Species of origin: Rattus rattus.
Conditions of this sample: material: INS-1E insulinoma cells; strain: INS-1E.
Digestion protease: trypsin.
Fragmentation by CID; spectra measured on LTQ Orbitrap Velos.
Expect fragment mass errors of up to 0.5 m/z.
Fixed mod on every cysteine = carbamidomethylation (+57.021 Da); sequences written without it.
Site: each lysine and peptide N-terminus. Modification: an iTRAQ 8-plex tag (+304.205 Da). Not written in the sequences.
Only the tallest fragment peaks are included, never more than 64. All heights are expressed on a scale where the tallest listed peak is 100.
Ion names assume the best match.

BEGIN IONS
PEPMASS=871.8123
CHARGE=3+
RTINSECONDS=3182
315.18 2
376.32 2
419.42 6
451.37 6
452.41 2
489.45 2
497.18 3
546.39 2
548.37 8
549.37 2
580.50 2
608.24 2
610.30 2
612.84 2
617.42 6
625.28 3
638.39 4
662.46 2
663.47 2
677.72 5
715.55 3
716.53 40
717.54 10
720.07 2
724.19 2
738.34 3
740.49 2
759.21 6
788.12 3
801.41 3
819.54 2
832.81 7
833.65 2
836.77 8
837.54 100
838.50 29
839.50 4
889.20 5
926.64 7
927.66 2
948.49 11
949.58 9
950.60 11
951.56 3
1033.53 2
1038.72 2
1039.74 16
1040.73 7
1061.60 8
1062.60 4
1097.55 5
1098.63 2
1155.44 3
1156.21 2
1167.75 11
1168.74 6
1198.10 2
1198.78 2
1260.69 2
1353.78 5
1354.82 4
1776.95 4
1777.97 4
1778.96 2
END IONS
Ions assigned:
837.54  y(4)
716.53  b(5)
838.50  y(4) iso1
1039.74  b(8)
1167.75  b(9)
950.60  y(5)
717.54  b(5) iso1
926.64  b(7)
1040.73  b(8) iso1
759.21  b(12)(2+)
1168.74  b(9) iso1
617.42  b(4)
419.42  y(4)(2+)
451.37  y(1)
889.20  b(14)(2+)
1097.55  y(6)
1353.78  b(11)
1776.95  b(14)
1777.97  b(14) iso1
1354.82  b(11) iso1
951.56  y(5) iso1
788.12  y(10)(2+)
489.45  b(2)
580.50  y(2)
819.54  y(4)-18
1098.63  y(6) iso1
376.32  b(1)
612.84  b(10)(2+)
740.49  y(3)
1260.69  y(7)
927.66  b(7) iso1
546.39  b(3)
452.41  y(1) iso1
Ranked matches:
1. AIGAVPLIQGEYM[Oxidation]IPCEK [99%]
Theoretical neutral mass: 2612.4167 Da; Precursor mass error: -0.6 ppm; Bonds covered: 16 of 17; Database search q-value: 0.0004; Residues whose order the peaks leave open: P6-L7